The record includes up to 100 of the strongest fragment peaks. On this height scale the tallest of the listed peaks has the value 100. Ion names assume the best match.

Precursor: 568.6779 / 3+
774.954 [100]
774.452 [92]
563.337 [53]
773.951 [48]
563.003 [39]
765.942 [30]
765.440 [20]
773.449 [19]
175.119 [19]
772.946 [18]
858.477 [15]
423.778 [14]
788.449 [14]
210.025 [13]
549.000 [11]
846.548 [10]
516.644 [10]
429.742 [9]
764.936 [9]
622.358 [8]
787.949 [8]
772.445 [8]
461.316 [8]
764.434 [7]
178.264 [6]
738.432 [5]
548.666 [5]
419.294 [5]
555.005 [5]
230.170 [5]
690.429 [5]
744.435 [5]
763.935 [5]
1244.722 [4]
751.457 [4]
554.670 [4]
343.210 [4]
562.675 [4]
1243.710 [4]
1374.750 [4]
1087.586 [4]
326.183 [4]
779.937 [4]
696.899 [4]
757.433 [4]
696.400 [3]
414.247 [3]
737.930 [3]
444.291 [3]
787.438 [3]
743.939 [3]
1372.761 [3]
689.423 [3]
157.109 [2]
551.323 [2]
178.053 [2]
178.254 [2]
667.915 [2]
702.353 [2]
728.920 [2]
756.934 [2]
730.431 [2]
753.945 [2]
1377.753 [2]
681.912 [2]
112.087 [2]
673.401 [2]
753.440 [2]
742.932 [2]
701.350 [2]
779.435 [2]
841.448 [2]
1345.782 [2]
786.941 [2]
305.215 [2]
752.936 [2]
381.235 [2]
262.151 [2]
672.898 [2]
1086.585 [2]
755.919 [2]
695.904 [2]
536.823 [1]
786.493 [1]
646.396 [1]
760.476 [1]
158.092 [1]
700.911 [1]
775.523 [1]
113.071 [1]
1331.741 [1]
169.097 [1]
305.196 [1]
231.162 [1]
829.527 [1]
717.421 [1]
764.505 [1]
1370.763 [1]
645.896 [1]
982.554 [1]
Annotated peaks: 563.337 = precursor-NH3+++ isotope, 563.003 = precursor-NH3+++, 175.119 = y1+, 858.477 = b5+, 423.778 = y5++, 846.548 = y5+, 429.742 = b5++, 622.358 = y9++, 461.316 = b1+, 1244.722 = y9+ isotope, 343.210 = y3+, 562.675 = precursor-H2O+++, 1243.710 = y9+, 326.183 = y3-NH3+, 414.247 = y4+, 157.109 = y1-H2O+, 112.087 = Imm-R-NH3, 673.401 = b7-NH3++ isotope, 841.448 = b5-NH3+, 305.215 = intact tag, 672.898 = b7-NH3++, 646.396 = b6++ isotope, 158.092 = y1-NH3+, 231.162 = b1++, 829.527 = y5-NH3+, 645.896 = b6++
Interpretation: (+304.21)-RPQGDK(+304.21)APAR
Estimated probability: 0.99
Runners-up: none found
Modifications: a TMTpro tag on the N-terminus and a TMTpro tag on K6
Explained intensity: 28%
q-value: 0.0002
Neutral mass: 1703.012 Da
Residues the ladder does not order: P2-D5, P8-A9

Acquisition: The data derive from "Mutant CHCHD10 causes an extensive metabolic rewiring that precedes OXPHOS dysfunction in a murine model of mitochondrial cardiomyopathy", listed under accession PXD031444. Sample organism: Mus musculus. Digest: trypsin. MS instrument: Orbitrap Fusion Lumos | fragmentation: HCD.